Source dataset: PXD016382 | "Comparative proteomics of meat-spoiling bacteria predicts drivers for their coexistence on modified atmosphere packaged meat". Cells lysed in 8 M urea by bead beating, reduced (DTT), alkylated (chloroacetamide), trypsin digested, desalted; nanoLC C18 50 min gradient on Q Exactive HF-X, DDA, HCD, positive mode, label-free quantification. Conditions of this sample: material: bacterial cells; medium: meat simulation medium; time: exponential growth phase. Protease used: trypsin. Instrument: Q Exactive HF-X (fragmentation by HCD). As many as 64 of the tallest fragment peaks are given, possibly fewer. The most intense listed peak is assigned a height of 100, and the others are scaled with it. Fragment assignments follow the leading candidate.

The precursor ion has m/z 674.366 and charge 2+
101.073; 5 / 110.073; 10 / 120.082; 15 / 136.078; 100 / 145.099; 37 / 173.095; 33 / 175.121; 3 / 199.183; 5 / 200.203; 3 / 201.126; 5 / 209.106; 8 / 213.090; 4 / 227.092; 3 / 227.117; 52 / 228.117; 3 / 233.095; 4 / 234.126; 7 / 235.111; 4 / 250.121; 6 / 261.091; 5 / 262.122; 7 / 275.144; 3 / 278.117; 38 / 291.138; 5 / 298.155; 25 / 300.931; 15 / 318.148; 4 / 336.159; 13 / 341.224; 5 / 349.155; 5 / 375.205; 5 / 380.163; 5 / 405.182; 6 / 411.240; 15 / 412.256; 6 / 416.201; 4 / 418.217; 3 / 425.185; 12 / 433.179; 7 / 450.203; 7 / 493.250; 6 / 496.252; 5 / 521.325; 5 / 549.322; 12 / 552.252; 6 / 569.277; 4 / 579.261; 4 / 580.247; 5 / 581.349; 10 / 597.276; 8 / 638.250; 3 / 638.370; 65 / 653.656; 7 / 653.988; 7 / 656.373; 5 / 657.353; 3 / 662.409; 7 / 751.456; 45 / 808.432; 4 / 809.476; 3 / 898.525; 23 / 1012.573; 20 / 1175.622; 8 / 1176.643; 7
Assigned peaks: 227.117 = y2 | 298.155 = y3 | 411.240 = y4 | 581.349 = y6 | 638.370 = y7 | 751.456 = y8 | 898.525 = y9 | 1012.573 = y10 | 173.095 = b2 | 336.159 = b3 | 450.203 = b4 | 597.276 = b5 | 209.106 = y2-18 | 318.148 = b3-18 | 433.179 = b4-17 | 579.261 = b5-18 | 580.247 = b5-17 | 145.099 = a2 | 569.277 = a5 | 234.126 = int NF-28 | 235.111 = int AY | 250.121 = int YN-28 | 262.122 = int NF | 278.117 = int YN | 341.224 = int LGGL | 349.155 = int AYN | 375.205 = int NFL | 425.185 = int YNF | 110.073 = immonium H | 120.082 = immonium F | 136.078 = immonium Y
Proposed sequence: TAYNFLGGLLAHA, near certain, 99%
Modified residues: none
Molecular formula: C63H94N16O17
Calculated monoisotopic mass: 1346.6983 Da
Backbone bonds with an ion: 9 of 12
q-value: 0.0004
Measured neutral mass: 1346.717 Da
Cleavage: one end was not made by the enzyme
Order not shown by the fragments: T1-A2, G8-L9, H12-A13